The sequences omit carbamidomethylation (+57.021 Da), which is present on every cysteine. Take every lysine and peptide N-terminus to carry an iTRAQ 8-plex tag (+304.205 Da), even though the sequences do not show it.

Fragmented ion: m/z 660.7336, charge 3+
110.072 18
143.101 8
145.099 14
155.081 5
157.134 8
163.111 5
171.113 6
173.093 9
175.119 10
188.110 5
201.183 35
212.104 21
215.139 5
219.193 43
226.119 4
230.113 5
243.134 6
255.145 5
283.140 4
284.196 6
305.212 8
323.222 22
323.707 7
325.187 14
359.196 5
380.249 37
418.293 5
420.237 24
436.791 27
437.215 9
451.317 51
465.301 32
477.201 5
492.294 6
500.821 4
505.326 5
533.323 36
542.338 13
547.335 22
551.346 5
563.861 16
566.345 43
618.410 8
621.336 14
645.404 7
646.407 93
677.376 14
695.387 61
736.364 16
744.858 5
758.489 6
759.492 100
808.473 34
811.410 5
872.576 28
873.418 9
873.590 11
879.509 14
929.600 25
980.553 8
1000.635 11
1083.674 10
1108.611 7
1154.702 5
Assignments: 451.317 y1 | 566.345 y2 | 695.387 y3 | 808.473 y4 | 879.509 y5 | 980.553 y6 | 1108.611 y8 | 420.237 b1 | 533.323 b2 | 646.407 b3 | 759.492 b4 | 872.576 b5 | 929.600 b6 | 1000.635 b7 | 677.376 y3-H2O | 1083.674 b8-H2O | 1154.702 b9-H2O | 505.326 a2 | 618.410 a3 | 145.099 int(AT-CO) | 155.081 int(AT-H2O) | 171.113 int(LG) | 173.093 int(AT) | 212.104 int(GAT-H2O) | 215.139 int(IE-CO) | 230.113 int(GAT) | 243.134 int(IE) | 284.196 int(LLG) | 305.212 intact tag
Proposed peptides:
* DLILLGATAIEDK: 99%
Mods: only the fixed ones
Molecular formula: C75[13C]14H154N20[15N]2O27
Theoretical neutral mass: 1979.1764 Da
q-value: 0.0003
Protein match: Phospholipid-transporting ATPase (C7M84_004527, A0A3R7T1R5)
Location: 696-708
Taxon: Penaeus vannamei
Stretches of unproven order: none

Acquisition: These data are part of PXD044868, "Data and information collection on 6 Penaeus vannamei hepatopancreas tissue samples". Organism of origin: Penaeus vannamei. Conditions of this sample: material: hepatopancreas; treatment: white spot syndrome virus infection; time: 12 h post infection. Digestion was done with trypsin. The peptides were measured on Q Exactive HF.